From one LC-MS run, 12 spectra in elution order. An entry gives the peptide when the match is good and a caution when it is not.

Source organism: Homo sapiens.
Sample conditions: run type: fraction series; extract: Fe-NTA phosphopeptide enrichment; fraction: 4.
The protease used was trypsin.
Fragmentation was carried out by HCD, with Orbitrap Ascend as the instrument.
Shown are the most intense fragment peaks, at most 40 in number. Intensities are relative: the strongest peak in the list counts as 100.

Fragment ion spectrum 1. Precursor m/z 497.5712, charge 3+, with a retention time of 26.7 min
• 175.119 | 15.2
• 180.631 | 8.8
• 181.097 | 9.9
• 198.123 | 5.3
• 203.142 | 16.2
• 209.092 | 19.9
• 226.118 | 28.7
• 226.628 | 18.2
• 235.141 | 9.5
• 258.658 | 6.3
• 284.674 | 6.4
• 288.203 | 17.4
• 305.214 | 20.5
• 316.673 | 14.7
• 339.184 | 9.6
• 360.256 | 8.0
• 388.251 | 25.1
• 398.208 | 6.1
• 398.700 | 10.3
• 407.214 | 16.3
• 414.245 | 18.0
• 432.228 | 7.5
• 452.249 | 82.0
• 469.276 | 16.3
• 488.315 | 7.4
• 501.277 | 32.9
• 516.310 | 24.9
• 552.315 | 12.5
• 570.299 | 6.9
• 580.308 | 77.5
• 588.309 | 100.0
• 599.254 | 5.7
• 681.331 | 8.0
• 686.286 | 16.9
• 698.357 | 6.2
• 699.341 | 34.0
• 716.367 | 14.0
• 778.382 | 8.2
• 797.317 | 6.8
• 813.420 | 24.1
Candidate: (tmtpro)-M(ox)QPQSSGS(ph)LR [95%]
Formula: C51[13C]7H101N16[15N]2O23PS
Intensity explained: 66%
Bonds covered: 6 of 9
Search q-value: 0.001
Organism: Homo sapiens
Stretches of unproven order: P3-Q4, S6-S8
Marked peaks: 175.119 y1; 198.123 int QP-CO; 226.118 int QP; 288.203 y2; 305.214 cleaved tag; 407.214 y8-H3PO4^2+; 414.245 y4-H3PO4; 452.249 b1; 501.277 y5-H3PO4; 516.310 b2-CH4SO; 552.315 a2; 580.308 b2; 588.309 y6-H3PO4; 599.254 y5; 686.286 y6; 716.367 y7-H3PO4; 797.317 y7-NH3; 813.420 y8-H3PO4

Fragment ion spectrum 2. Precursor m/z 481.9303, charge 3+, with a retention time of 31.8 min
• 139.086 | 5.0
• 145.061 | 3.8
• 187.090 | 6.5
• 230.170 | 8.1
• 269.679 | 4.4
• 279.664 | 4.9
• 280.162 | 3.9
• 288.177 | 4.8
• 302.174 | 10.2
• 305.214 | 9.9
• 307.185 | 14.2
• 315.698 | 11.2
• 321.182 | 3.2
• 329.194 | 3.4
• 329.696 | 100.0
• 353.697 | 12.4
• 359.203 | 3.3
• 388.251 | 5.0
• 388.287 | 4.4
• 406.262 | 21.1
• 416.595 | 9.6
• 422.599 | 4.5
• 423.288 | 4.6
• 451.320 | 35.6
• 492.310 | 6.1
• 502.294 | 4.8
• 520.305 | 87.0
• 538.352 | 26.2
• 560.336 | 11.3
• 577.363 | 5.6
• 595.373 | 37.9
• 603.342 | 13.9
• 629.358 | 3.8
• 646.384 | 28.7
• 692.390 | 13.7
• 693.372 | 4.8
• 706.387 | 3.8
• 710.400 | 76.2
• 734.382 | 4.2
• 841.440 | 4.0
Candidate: (tmtpro)-TPC(cam)GEGSK(tmtpro) [65%]; alternatively something unlisted [35%]
Marked peaks: 269.679 y2^2+; 305.214 cleaved tag; 406.262 b1; 451.320 y1; 538.352 y2; 577.363 y3-H2O; 595.373 y3

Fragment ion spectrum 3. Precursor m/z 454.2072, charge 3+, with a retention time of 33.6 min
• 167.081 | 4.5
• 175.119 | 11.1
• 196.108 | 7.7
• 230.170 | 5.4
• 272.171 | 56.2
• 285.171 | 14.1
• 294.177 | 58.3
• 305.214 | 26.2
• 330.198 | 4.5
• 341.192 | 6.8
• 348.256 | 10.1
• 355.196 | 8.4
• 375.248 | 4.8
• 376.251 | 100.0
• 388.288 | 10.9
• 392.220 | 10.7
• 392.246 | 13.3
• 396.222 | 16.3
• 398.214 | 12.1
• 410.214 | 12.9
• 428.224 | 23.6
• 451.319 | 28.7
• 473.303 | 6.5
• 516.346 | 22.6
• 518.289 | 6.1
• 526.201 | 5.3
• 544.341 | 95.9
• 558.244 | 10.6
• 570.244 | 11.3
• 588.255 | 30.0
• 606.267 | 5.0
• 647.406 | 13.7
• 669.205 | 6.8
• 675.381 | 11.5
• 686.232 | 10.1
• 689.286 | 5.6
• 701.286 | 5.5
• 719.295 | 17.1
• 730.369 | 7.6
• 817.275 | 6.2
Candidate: (tmtpro)-APAMC(cam)SS(ph)PR [95%]
Formula: C46[13C]7H91N14[15N]2O19PS2
Intensity explained: 62%
Bonds covered: 7 of 8
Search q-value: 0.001
Organism: Homo sapiens
Stretches of unproven order: S6-S7
Marked peaks: 175.119 y1; 272.171 y2; 305.214 cleaved tag; 341.192 y3-H3PO4; 348.256 a1; 376.251 b1; 428.224 y4-H3PO4; 473.303 b2; 516.346 a3; 526.201 y4; 544.341 b3; 588.255 y5-H3PO4; 669.205 y5-NH3; 675.381 b4; 686.232 y5; 719.295 y6-H3PO4; 817.275 y6

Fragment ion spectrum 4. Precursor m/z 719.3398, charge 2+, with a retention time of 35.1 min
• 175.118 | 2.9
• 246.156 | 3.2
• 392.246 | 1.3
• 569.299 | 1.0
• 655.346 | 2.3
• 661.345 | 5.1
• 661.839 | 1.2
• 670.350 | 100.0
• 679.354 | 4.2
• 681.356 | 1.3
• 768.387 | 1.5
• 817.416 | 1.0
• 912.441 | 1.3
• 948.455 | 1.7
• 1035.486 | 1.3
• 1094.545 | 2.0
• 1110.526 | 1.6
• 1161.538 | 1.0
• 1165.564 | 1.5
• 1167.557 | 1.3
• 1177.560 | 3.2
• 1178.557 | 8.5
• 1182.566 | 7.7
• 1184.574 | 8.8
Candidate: (tmtpro)-SMSASSGLS(ph)AR [95%]; alternatively (tmtpro)-SMSASS(ph)GLSAR [5%]
The peaks do not settle the modification site.
Formula: C48[13C]7H98N15[15N]2O23PS
Intensity explained: 70%
Bonds covered: 6 of 10
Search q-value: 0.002
Organism: Homo sapiens
Stretches of unproven order: M2-A4, S6-G7, L8-S9
Marked peaks (best match): 175.118 y1; 246.156 y2; 392.246 b1; 670.350 parent-H3PO4^2+; 681.356 b4; 768.387 b5; 817.416 y9-H3PO4; 912.441 b7; 948.455 y10-H3PO4; 1094.545 b9-H3PO4

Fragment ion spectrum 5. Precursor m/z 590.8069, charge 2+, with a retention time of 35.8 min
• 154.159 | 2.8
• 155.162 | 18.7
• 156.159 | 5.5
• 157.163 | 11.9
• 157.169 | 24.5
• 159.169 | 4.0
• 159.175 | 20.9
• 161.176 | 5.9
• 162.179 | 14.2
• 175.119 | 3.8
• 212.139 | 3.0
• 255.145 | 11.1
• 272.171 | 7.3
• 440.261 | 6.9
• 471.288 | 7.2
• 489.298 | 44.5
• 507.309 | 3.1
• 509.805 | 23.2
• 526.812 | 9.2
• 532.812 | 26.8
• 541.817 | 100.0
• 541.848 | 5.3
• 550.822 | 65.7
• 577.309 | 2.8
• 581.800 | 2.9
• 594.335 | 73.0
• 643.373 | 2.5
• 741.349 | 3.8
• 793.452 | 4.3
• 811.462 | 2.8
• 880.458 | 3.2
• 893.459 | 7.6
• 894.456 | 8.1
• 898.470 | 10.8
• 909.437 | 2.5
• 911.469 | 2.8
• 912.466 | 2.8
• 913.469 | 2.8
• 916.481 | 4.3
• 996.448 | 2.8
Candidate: (tmtpro)-S(ph)TAPPAPR [35%]; alternatively (tmtpro)-ST(ph)APPAPR [5%]; alternatively something unlisted [60%]
The peaks do not settle the modification site.
Marked peaks (best match): 175.119 y1; 255.145 y2-NH3; 272.171 y2; 440.261 y4; 541.817 parent-H3PO4^2+; 581.800 parent-H2O^2+; 643.373 b4-H3PO4; 741.349 b4; 811.462 b6-H3PO4; 909.437 b6

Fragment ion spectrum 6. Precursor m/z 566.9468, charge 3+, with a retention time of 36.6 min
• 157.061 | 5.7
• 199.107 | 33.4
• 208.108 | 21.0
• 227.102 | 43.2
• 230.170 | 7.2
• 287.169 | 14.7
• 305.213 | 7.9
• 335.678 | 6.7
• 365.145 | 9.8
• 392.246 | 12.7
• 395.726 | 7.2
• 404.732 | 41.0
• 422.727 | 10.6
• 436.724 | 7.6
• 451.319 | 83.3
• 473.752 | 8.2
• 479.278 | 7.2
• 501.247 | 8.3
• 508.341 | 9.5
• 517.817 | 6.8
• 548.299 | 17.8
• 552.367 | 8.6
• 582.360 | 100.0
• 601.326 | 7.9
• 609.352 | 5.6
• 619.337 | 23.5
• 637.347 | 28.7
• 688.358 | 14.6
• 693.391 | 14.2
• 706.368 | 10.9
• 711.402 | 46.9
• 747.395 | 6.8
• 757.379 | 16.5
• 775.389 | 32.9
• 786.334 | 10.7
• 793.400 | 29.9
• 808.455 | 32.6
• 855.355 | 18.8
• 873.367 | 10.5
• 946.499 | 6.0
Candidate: (tmtpro)-SSSASS(ph)PEMK(tmtpro) [35%]; alternatively (tmtpro)-SSS(ph)ASSPEMK(tmtpro) [30%]; alternatively (tmtpro)-SSSAS(ph)SPEMK(tmtpro) [30%]
The peaks do not settle the modification site.
Organism: Homo sapiens
Marked peaks (best match): 199.107 int PE-CO; 227.102 int PE; 305.213 cleaved tag; 392.246 b1; 395.726 y4-H2O^2+; 404.732 y4^2+; 451.319 y1; 479.278 b2; 548.299 b3-H2O; 582.360 y2; 609.352 a4; 619.337 b4-H2O; 637.347 b4; 693.391 y3-H2O; 706.368 b5-H2O; 711.402 y3; 793.400 b6-H3PO4; 808.455 y4; 873.367 b6-H2O

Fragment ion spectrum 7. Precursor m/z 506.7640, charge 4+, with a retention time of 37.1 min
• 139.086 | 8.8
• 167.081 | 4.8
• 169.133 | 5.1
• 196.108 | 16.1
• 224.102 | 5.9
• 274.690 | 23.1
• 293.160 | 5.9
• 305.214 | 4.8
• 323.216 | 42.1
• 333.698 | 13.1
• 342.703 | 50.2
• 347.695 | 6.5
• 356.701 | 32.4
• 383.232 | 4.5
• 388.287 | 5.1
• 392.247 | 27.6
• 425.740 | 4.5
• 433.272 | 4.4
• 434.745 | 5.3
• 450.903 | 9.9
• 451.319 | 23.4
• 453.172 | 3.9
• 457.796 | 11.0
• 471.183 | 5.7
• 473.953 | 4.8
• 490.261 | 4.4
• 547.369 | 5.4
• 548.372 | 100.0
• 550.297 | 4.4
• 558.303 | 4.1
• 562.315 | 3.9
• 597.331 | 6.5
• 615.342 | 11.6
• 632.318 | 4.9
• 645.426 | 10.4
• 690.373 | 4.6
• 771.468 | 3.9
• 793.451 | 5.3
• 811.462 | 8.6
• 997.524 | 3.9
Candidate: (tmtpro)-LT(ph)LT(ph)AVDGGSPPK(tmtpro) [30%]; alternatively (tmtpro)-LT(ph)LTAVDGGS(ph)PPK(tmtpro) [25%]; alternatively (tmtpro)-LTLT(ph)AVDGGS(ph)PPK(tmtpro) [25%]; alternatively (tmtpro)-LT(ph)IT(ph)AVDGGSPPK(tmtpro) [5%]
Marked peaks (best match): 274.690 y2^2+; 305.214 cleaved tag; 323.216 y3^2+; 451.319 y1; 548.372 y2; 645.426 y3; 771.468 y5-H2O

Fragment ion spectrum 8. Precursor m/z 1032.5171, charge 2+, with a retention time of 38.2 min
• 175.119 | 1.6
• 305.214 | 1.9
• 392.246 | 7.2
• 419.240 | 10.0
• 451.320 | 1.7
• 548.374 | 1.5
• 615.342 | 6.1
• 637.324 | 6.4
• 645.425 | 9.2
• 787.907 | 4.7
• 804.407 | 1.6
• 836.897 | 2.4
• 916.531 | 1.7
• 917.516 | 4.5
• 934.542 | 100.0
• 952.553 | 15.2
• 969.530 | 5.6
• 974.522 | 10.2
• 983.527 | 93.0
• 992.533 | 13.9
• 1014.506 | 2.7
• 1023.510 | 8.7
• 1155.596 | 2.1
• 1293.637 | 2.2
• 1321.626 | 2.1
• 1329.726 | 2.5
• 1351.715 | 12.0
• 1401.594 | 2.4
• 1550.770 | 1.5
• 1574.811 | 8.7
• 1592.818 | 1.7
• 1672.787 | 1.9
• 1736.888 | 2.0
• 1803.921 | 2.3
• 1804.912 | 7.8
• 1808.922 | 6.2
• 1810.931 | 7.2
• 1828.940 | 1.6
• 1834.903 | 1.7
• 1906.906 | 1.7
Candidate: no reliable match

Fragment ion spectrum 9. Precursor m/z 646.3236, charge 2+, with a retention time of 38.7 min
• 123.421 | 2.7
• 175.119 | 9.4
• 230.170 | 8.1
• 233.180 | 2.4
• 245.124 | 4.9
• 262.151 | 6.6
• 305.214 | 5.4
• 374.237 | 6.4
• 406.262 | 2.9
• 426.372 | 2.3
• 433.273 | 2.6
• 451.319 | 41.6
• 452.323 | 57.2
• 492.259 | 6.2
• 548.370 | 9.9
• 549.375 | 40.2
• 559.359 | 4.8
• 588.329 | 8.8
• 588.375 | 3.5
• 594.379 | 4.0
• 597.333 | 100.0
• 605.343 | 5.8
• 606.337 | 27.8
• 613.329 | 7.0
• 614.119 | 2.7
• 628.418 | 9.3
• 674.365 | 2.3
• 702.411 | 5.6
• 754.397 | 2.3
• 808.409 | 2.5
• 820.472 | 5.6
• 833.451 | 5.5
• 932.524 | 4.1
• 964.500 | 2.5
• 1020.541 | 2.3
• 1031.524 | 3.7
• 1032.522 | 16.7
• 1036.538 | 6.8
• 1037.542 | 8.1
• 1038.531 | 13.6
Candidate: (tmtpro)-TNS(ph)LMVSR [95%]
Formula: C44[13C]7H92N13[15N]2O19PS
Intensity explained: 34%
Bonds covered: 5 of 7
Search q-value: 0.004
Organism: Homo sapiens
Stretches of unproven order: N2-S3, M5-V6
Marked peaks: 175.119 y1; 245.124 y2-NH3; 262.151 y2; 305.214 cleaved tag; 406.262 b1; 492.259 y4; 597.333 parent-H3PO4^2+; 605.343 y5; 674.365 y6-H3PO4; 702.411 b4-H3PO4; 833.451 b5-H3PO4; 932.524 b6-H3PO4

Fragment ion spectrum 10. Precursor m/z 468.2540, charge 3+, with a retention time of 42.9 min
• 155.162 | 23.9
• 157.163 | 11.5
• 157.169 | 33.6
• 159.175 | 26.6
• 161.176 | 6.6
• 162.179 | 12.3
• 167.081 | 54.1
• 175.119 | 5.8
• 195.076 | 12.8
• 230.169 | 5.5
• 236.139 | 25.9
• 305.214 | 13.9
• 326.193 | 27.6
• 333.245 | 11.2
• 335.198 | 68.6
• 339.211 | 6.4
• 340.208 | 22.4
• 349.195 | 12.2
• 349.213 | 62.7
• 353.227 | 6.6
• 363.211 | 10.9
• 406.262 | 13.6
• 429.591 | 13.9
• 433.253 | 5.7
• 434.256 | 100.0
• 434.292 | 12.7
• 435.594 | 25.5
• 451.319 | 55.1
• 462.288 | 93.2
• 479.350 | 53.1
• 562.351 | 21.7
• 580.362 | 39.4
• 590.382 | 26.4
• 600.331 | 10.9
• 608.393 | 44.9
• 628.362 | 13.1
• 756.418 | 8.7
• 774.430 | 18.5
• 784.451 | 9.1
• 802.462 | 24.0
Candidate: no reliable match

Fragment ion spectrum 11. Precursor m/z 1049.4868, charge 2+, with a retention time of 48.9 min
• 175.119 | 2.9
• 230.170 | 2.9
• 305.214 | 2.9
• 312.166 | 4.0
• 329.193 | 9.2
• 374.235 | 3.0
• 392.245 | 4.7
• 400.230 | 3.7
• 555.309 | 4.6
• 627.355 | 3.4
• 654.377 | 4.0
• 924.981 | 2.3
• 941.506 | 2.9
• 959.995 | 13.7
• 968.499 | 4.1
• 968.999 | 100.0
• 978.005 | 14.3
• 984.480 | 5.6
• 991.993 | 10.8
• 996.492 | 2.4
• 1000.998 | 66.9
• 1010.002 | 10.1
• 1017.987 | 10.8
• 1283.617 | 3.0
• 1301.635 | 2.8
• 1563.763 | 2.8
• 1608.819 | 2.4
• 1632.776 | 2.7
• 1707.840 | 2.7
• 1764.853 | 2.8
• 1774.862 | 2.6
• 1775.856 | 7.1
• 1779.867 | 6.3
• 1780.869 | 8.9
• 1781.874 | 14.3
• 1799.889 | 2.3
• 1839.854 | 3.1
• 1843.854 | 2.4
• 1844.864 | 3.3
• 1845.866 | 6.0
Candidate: (tmtpro)-SYVS(ph)SGEM(ox)MVGGLAPGR [35%]; alternatively (tmtpro)-SYVSS(ph)GEMM(ox)VGGLAPGR [30%]; alternatively (tmtpro)-SYVSS(ph)GEM(ox)MVGGLAPGR [25%]
The peaks do not settle the modification site.
Organism: Homo sapiens
Marked peaks (best match): 175.119 y1; 305.214 cleaved tag; 312.166 y3-NH3; 329.193 y3; 392.245 b1; 400.230 y4; 555.309 b2; 627.355 y7; 654.377 b3; 996.492 b7-H3PO4

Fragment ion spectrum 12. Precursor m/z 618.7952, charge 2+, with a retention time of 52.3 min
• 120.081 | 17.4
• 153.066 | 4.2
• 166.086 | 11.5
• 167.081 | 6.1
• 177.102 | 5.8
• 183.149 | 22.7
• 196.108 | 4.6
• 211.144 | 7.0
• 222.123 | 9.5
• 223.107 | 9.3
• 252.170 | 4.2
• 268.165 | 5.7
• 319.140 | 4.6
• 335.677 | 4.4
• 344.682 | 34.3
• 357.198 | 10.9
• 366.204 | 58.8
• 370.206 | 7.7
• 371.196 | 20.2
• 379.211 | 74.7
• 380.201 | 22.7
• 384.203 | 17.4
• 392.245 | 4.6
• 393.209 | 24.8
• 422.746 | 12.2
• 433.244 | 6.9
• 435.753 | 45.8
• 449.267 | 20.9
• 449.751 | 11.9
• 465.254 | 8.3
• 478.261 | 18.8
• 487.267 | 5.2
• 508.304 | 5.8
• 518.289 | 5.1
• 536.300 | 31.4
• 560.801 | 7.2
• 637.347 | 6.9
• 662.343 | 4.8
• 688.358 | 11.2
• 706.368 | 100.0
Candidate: unassigned